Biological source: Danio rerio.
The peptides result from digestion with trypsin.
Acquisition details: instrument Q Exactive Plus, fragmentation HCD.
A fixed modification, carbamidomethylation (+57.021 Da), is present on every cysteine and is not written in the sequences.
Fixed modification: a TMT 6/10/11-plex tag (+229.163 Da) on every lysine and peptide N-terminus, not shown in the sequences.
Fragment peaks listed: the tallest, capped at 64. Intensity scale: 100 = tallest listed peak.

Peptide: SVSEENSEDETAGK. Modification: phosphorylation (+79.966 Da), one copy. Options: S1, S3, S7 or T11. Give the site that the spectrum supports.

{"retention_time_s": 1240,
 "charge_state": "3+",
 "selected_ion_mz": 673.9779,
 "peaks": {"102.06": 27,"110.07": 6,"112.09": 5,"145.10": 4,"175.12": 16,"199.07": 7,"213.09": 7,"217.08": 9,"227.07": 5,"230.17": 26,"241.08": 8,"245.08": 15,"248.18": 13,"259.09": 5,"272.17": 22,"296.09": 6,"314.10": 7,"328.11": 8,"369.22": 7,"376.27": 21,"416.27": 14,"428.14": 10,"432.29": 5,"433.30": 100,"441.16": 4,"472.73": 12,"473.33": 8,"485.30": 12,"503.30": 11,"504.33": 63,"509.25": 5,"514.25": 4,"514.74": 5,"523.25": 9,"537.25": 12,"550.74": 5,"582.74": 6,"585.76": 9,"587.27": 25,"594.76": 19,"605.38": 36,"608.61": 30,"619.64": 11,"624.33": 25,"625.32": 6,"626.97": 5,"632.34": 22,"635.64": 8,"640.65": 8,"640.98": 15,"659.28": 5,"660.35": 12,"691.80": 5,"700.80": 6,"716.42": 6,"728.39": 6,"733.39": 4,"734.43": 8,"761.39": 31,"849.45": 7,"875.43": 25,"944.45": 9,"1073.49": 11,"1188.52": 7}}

The peptide is SVSEENS[Phospho]EDETAGK; the site is S7. b4 at 632.34, b5 at 761.39 and b6 at 875.43 can be explained by S7 but not by S3. The fragment evidence, y4 at 605.38, y5 at 734.43 and y6 at 849.45, agrees with S7 but not with T11. ion(s): b4 at 632.34, b5 at 761.39 and b6 at 875.43 | fits: S7 | does not fit: S1.

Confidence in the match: very high, 99%
Assignments:
  102.06 immonium E
  199.07 int. SE-H2O
  217.08 int. SE
  227.07 int. ED-H2O
  230.17 whole tag
  241.08 int. EE-H2O
  245.08 int. ED
  259.09 int. EE
  376.27 y1
  416.27 b2
  433.30 y2
  503.30 b3
  504.33 y3
  605.38 y4
  632.34 b4
  716.42 y5-H2O
  733.39 a5
  734.43 y5
  761.39 b5
  849.45 y6
  875.43 b6
  944.45 b7-H3PO4
  1073.49 b8-H3PO4
  1188.52 b9-H3PO4